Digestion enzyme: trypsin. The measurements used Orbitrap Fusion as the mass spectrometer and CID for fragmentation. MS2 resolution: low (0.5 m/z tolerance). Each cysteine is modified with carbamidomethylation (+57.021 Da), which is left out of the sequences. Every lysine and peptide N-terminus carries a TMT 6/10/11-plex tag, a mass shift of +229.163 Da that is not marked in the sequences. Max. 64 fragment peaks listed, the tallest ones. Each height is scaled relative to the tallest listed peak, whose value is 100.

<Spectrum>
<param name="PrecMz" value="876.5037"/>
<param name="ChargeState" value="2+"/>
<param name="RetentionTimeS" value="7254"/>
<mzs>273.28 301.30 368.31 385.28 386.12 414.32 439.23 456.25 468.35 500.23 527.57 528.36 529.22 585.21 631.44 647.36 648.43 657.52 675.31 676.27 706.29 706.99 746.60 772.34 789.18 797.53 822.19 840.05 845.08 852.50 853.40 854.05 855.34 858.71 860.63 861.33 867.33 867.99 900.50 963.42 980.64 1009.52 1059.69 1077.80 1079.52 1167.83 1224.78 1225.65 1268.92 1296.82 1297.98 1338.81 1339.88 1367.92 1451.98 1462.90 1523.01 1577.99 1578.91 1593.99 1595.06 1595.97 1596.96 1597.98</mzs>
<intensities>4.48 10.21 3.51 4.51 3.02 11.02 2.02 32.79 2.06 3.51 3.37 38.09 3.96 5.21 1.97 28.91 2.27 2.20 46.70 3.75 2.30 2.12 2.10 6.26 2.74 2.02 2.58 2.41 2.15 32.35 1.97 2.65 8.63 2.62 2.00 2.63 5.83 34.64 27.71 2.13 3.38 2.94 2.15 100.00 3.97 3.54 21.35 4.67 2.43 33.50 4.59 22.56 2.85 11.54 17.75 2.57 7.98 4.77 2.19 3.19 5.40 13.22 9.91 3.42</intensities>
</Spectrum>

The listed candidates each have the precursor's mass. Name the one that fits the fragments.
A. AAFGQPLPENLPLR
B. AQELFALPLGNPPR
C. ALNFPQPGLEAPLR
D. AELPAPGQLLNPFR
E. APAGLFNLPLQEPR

ALNFPQPGLEAPLR, option C. Tally of matched b and y ions: 5 for A, 3 for B, 19 for C, 3 for D and 6 for E.

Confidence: 99%
Explained peaks:
385.28 y3 +PLR
456.25 y4 +A
585.21 y5 +E
852.50 y8 +PGL
1077.80 y10 +PQ
1224.78 y11 +F
1338.81 y12 +N
1451.98 y13 +L
301.30 b1 +A
414.32 b2 +L
528.36 b3 +N
675.31 b4 +F
772.34 b5 +P
900.50 b6 +Q
1167.83 b9 +PGL
1296.82 b10 +E
1367.92 b11 +A
1577.99 b13 +PL
368.31 y3-NH3
439.23 y4-NH3
1059.69 y10-H2O
657.52 b4-H2O
273.28 a1
647.36 a4
867.99 parent-H2O++
529.22 b3 isotope
676.27 b4 isotope
853.40 y8 isotope
1225.65 y11 isotope
1297.98 b10 isotope
1578.91 b13 isotope